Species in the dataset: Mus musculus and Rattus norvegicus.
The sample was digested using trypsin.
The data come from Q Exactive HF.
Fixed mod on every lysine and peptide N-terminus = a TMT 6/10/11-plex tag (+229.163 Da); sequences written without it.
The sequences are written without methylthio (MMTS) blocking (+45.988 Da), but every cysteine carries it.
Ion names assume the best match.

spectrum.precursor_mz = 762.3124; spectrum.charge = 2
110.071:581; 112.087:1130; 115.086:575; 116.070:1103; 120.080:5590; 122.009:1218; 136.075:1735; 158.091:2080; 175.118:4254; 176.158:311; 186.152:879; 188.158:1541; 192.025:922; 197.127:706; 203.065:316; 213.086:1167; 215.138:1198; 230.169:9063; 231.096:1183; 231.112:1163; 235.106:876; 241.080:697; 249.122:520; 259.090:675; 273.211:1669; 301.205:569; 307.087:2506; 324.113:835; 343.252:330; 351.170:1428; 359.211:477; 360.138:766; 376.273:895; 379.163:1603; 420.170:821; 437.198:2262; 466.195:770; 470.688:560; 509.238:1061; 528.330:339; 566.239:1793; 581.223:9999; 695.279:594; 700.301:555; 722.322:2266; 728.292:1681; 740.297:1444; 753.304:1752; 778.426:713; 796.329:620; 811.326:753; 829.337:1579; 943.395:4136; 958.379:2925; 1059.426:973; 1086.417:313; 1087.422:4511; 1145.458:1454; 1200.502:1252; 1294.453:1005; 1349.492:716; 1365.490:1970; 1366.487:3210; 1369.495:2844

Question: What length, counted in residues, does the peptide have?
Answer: It has 10 residues.

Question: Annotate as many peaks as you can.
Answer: 581.223 (b3) | 230.169 (whole tag) | 120.080 (immonium F) | 1087.422 (b7) | 175.118 (y1) | 943.395 (y7) | 958.379 (b6) | 307.087 (y2-17) | 437.198 (y3) | 158.091 (y1-17) | 566.239 (y4) | 753.304 (parent-18^2) | 728.292 (b4) | 379.163 (b1) | 829.337 (b5) | 1145.458 (y9) | 351.170 (a1) | 1200.502 (b8) | 231.096 (int(TE)) | 213.086 (int(TE-18)) | 231.112 (int(FT-18)) | 112.087 (immonium R-17) | 1059.426 (a7) | 324.113 (y2) | 420.170 (y3-17) | 466.195 (b2) | 360.138 (int(TEE)) | 811.326 (b5-18) | 1349.492 (b9) | 241.080 (int(EE-18)) | 259.090 (int(EE)) | 796.329 (y6) | 695.279 (y5) | 249.122 (int(FT)) | 203.065 (int(SD))

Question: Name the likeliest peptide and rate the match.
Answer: CSDFTEEICR
Confidence in the match: very strong
Not ruled out: nothing close

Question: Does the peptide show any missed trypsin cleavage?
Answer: Missed cleavages: none.